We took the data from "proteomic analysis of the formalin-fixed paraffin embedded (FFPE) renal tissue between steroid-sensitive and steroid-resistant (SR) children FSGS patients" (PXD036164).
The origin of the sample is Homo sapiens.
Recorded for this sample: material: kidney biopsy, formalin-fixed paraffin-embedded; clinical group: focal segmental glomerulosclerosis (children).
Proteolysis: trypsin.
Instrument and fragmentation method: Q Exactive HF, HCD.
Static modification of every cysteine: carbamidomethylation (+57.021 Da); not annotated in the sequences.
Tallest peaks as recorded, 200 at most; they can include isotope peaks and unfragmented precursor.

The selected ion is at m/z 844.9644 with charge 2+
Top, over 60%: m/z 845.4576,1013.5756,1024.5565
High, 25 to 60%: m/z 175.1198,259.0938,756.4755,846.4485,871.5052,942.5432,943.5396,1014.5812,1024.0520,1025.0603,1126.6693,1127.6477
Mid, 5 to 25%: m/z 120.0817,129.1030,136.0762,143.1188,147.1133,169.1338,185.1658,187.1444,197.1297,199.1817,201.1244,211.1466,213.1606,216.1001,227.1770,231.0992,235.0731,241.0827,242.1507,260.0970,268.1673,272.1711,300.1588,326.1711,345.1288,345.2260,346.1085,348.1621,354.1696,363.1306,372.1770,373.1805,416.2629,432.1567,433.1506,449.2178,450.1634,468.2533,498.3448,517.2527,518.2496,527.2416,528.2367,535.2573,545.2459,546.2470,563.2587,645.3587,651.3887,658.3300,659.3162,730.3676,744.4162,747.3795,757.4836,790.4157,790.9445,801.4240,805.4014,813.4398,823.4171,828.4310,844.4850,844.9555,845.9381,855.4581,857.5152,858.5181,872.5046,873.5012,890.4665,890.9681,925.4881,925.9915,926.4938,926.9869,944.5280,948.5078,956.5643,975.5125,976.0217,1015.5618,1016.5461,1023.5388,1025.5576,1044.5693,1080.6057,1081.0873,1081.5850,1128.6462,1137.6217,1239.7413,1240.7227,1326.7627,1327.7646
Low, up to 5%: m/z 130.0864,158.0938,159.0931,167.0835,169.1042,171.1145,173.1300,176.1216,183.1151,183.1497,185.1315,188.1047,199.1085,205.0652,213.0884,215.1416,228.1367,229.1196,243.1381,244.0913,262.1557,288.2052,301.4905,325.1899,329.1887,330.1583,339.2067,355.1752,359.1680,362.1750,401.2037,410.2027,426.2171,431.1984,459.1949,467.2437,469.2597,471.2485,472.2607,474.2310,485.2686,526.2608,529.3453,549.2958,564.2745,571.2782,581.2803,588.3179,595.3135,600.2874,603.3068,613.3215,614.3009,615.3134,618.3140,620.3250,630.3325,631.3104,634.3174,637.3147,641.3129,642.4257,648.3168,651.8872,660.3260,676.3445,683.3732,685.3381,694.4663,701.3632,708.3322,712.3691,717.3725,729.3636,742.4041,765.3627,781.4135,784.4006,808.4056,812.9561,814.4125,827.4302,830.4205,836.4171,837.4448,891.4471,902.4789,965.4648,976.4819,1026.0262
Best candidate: NTM(+15.99)SLLAAN(+0.98)NLLAGLR - confident, 98%
PTMs: oxidation on M3 and deamidation on N9; Chemical formula: C71H125N21O24S; Theoretical neutral mass: 1687.8927 Da; Precursor error: +12.7 ppm; Share of listed intensity explained: 32%; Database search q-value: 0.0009; Protein: Glyoxylate reductase/hydroxypyruvate reductase (GRHPR, Q9UBQ7); Neutral mass: 1687.914 Da
Explained peaks: 158.0938: y1-NH3 | 175.1198: y1 | 176.1216: y1 M+1 | 188.1047: a2 | 216.1001: b2 | 242.1507: internal LAG | 288.2052: y2 | 345.1288: b3-H2O | 345.2260: y3 | 346.1085: b3-NH3 | 348.1621: internal M(+15.99)SL | 363.1306: b3 | 416.2629: y4 | 432.1567: b4-H2O | 450.1634: b4 | 529.3453: y5 | 535.2573: a5 | 545.2459: b5-H2O | 546.2470: b5-H2O M+1 | 563.2587: b5 | 642.4257: y6 | 658.3300: b6-H2O | 659.3162: b6-NH3 | 676.3445: b6 | 683.3732: b7-CH4SO | 729.3636: b7-H2O | 747.3795: b7 | 756.4755: y7 | 757.4836: y7 M+1 | 812.9561: p-CH4SO^2 | 844.9555: p^2 | 871.5052: y8 | 872.5046: y8 M+1 | 873.5012: y8 M+2 | 942.5432: y9 | 943.5396: y9 M+1 | 1013.5756: y10 | 1014.5812: y10 M+1 | 1126.6693: y11 | 1239.7413: y12 | 1326.7627: y13 | 1327.7646: y13 M+1